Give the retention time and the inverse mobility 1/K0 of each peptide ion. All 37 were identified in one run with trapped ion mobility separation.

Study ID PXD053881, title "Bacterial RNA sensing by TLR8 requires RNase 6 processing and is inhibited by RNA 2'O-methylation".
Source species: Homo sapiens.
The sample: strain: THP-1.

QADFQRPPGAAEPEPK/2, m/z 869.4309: 21.9 min, 1/K0 1.058
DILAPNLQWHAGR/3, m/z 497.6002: 61.3 min, 1/K0 0.789
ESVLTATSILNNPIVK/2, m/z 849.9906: 79.9 min, 1/K0 1.099
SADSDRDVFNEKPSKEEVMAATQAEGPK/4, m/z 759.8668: 44.3 min, 1/K0 0.979
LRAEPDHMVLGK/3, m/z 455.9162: 21.1 min, 1/K0 0.814
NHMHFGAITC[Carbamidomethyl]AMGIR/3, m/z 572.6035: 50.0 min, 1/K0 0.823
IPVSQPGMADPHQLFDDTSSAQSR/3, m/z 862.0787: 62.9 min, 1/K0 0.957
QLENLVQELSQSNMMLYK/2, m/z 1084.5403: 87.9 min, 1/K0 1.191
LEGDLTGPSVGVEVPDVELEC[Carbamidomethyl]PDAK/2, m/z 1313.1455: 78.5 min, 1/K0 1.271
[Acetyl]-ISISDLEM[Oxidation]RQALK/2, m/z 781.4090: 54.2 min, 1/K0 1.022
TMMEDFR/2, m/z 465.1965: 31.9 min, 1/K0 0.815
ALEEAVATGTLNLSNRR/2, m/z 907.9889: 49.4 min, 1/K0 1.211
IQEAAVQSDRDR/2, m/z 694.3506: 7.5 min, 1/K0 0.997
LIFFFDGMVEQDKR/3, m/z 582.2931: 81.0 min, 1/K0 0.849
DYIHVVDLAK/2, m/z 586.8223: 53.0 min, 1/K0 0.944
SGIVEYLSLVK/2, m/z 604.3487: 78.7 min, 1/K0 0.919
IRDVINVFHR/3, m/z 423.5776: 37.1 min, 1/K0 0.736
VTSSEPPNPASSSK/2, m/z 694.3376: 9.9 min, 1/K0 0.941
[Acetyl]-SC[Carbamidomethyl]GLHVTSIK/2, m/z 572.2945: 28.9 min, 1/K0 0.890
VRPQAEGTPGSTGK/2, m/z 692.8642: 6.5 min, 1/K0 0.956
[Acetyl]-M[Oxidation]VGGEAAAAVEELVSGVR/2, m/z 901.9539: 94.4 min, 1/K0 1.175
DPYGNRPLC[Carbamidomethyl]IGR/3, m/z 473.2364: 31.8 min, 1/K0 0.805
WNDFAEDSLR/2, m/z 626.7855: 50.2 min, 1/K0 0.957
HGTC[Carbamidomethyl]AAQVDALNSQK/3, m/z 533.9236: 12.9 min, 1/K0 0.870
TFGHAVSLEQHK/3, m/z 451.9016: 13.3 min, 1/K0 0.768
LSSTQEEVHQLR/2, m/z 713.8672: 15.0 min, 1/K0 1.012
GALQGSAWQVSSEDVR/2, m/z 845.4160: 49.4 min, 1/K0 1.050
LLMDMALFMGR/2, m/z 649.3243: 87.6 min, 1/K0 0.933
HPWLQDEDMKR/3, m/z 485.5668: 20.8 min, 1/K0 0.776
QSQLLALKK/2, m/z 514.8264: 19.4 min, 1/K0 0.859
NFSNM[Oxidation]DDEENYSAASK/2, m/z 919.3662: 20.8 min, 1/K0 1.081
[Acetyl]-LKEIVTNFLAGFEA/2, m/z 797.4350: 94.8 min, 1/K0 1.031
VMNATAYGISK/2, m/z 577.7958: 28.6 min, 1/K0 0.887
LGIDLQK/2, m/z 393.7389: 33.8 min, 1/K0 0.725
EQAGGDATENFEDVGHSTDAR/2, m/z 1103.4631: 30.5 min, 1/K0 1.180
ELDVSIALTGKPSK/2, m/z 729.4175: 51.5 min, 1/K0 1.041
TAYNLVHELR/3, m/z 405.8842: 35.5 min, 1/K0 0.760